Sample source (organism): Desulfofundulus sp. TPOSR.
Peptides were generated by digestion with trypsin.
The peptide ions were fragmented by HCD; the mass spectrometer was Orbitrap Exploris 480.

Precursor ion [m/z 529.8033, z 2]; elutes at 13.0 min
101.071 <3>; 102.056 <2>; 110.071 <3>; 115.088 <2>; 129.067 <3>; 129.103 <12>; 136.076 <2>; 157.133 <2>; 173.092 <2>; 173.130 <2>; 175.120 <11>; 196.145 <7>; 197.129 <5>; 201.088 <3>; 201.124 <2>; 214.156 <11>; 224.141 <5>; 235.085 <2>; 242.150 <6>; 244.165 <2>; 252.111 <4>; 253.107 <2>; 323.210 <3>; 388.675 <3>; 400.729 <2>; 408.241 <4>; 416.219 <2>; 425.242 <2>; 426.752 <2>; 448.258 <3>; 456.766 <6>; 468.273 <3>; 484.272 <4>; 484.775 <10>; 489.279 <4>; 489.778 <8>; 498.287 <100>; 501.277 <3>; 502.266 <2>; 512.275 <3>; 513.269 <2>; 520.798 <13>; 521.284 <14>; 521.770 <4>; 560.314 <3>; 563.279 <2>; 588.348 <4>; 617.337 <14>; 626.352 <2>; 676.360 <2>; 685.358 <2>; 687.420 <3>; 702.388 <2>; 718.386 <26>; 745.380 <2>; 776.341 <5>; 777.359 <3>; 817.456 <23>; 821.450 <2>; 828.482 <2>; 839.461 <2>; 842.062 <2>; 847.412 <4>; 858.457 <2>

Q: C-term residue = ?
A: Arginine (R).

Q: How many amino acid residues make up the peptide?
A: The peptide is 10 residues long.

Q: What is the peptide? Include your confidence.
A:
1. QIVTGATNVR, 99%

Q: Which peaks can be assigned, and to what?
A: y_1+ 175.120 | y_4+ 489.279 | y_5+ 560.314 | y_6+ 617.337 | y_7+ 718.386 | y_8+ 817.456 | b_2+ 242.150 | y_9-H2O++ 456.766 | b_2-H2O+ 224.141 | b_3-H2O+ 323.210 | b_4-NH3+ 425.242 | a_1+ 101.071 | a_2+ 214.156 | precursor-H2O++ 520.798 | precursor-NH3++ 521.284

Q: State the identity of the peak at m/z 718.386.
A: Assignment for m/z 718.386: y_7+, i.e. the last 7 residues (TGATNVR), charge 1+.

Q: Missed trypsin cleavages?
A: It has none.